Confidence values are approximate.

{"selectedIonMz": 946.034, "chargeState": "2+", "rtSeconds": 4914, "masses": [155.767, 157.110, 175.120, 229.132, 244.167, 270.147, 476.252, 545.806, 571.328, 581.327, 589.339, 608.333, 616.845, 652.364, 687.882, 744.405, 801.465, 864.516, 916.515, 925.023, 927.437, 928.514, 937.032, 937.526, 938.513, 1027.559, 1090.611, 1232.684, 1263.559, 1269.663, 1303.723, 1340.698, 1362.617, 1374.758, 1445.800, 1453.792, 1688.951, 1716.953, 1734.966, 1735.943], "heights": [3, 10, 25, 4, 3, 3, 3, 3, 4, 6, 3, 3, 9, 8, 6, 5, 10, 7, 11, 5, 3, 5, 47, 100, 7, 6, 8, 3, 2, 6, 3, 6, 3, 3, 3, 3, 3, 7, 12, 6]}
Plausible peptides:
1) RPALLAGGGAPEAAAAASLAR (99%)
Modifications: none | Formula: C81H139N27O25 | Calculated mass: 1890.0435 Da | Intensity explained: 83% | Protein match: T-complex protein 1 subunit delta (692795, Q2F6C4) | Protein positions: 414-434 | Species: Bombyx mori | Neutral mass: 1890.053 Da
Peak assignments: 157.110: y1-H2O | 175.120: y1 | 229.132: y2-NH3 | 545.806: b12²⁺ | 571.328: y6-NH3 | 581.327: b13²⁺ | 608.333: b14-NH3²⁺ | 616.845: b14²⁺ | 652.364: b15²⁺ | 687.882: b16²⁺ | 801.465: y9 | 864.516: b10 | 937.032: prec-H2O²⁺ | 937.526: prec-NH3²⁺ | 1027.559: y11 | 1090.611: b12 | 1232.684: b14 | 1269.663: y15 | 1303.723: b15 | 1340.698: y16 | 1374.758: b16 | 1445.800: b17 | 1453.792: y17 | 1688.951: a20 | 1716.953: b20 | 1734.966: y20

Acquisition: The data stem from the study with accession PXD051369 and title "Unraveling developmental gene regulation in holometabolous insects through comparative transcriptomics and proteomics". organism=Bombyx mori. The sample: material: whole animal; time: egg, freshly laid (white); stage: egg. enzyme=trypsin. Precursors were fragmented using HCD; instrument: Orbitrap Exploris 480.